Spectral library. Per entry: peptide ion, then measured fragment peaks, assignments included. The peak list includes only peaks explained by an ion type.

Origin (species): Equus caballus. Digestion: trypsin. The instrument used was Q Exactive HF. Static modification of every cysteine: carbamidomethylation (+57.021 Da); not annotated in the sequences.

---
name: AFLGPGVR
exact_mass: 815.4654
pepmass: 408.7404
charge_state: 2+
mz: [155.082, 158.093, 171.113, 175.119, 191.118, 219.113, 257.161, 331.209, 411.234, 428.262, 485.284, 598.367]
intensity: [58, 267, 54, 999, 976, 275, 76, 49, 77, 204, 799, 802]
ion: ["GP internal", "y1-NH3", "LG internal", "y1", "a2", "b2", "y2-NH3", "y3", "y4-NH3", "y4", "y5", "y6"]
Posterior probability: 99%

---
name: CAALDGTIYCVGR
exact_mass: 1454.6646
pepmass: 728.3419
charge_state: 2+
mz: [133.043, 136.076, 175.119, 204.080, 229.118, 232.075, 303.112, 654.301, 925.453, 1040.478, 1153.564, 1224.603]
intensity: [140, 514, 154, 774, 119, 542, 999, 212, 593, 512, 221, 124]
ion: ["a1", "immonium Y", "y1", "a2", "LD internal", "b2", "b3", "y5", "y8", "y9", "y10", "y11"]
Posterior probability: 99%

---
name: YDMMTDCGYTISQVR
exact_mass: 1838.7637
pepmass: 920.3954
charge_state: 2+
mz: [136.076, 175.119, 251.103, 279.098, 410.140, 489.277, 602.361, 703.410, 923.492, 1083.525, 1198.547, 1299.602, 1430.634]
intensity: [582, 524, 411, 999, 306, 637, 97, 557, 544, 784, 527, 774, 137]
ion: ["immonium Y", "y1", "a2", "b2", "b3", "y4", "y5", "y6", "y8", "y9", "y10", "y11", "y12"]
Posterior probability: 99%